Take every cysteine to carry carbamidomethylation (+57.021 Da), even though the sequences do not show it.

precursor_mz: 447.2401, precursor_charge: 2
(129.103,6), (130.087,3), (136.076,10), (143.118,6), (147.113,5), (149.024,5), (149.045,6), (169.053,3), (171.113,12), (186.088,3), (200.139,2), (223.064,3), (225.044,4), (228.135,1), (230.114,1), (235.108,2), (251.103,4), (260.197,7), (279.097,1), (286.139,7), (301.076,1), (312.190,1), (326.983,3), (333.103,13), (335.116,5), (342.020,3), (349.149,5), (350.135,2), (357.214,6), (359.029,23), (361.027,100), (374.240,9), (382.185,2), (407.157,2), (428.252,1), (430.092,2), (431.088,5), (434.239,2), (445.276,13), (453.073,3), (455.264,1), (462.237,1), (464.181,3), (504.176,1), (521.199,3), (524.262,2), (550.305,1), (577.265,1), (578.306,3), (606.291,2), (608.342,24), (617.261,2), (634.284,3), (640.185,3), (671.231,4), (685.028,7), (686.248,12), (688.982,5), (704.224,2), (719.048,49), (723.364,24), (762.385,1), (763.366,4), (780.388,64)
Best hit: LGDYANLK - firm
Molecular formula: C40H64N10O13 | Mass error: +0.2 ppm | Matched intensity: 43% | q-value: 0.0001 | Neutral mass: 892.466 Da | Order not shown by the fragments: none
Annotation:
- y(7), 780.388
- y(5), 608.342
- y(6), 723.364
- y(4), 445.276
- b(2), 171.113
- imm(Y), 136.076
- y(3), 374.240
- b(3), 286.139
- y(2), 260.197
- y(3)-NH3, 357.214
- a(2), 143.118
- y(1)-H2O, 129.103
- internal YAN, 349.149
- y(1), 147.113
- y(7)-NH3, 763.366
- b(6), 634.284
- y(1)-NH3, 130.087
- internal DYAN, 464.181
- internal DYA, 350.135
- a(6), 606.291
- y(7)-NH3(2+), 382.185
- internal GDYA, 407.157
- b(6)-NH3, 617.261
- internal YANL, 462.237
- y(7)-H2O, 762.385
- y(4)-NH3, 428.252

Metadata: Protease: trypsin. MS/MS acquired on Q Exactive.